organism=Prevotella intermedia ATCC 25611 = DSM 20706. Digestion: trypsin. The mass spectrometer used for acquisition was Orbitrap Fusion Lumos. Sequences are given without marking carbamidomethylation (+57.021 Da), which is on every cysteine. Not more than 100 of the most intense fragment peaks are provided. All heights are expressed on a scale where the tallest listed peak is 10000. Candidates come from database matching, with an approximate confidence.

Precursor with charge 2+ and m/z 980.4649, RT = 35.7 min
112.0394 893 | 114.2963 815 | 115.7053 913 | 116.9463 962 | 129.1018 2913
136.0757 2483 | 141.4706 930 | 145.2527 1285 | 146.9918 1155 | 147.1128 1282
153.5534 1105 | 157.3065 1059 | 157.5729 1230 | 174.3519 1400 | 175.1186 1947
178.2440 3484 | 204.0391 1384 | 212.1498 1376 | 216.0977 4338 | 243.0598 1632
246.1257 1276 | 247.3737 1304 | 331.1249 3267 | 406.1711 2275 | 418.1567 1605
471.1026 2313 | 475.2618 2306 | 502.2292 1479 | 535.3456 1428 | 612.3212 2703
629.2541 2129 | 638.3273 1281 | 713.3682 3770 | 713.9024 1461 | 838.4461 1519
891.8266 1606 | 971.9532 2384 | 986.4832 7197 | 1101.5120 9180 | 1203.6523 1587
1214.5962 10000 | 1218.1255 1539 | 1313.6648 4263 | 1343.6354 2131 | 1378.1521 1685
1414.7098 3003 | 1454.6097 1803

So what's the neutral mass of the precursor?
First m/z − 1.00728, then × 2: 1958.915 Da.

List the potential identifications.
#1 SQDSQTVIDCLTHTAQR: 99%

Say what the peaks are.
175.1186 y1+
216.0977 b2+
331.1249 b3+
418.1567 b4+
475.2618 y4+
502.2292 internal IDCL
612.3212 y5+
629.2541 b6-H2O+
713.3682 y6+
971.9532 precursor-NH3++
986.4832 y8+
1101.5120 y9+
1214.5962 y10+
1313.6648 y11+
1414.7098 y12+

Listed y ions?
y1, y4, y5, y6, y8, y9, y10, y11 and y12.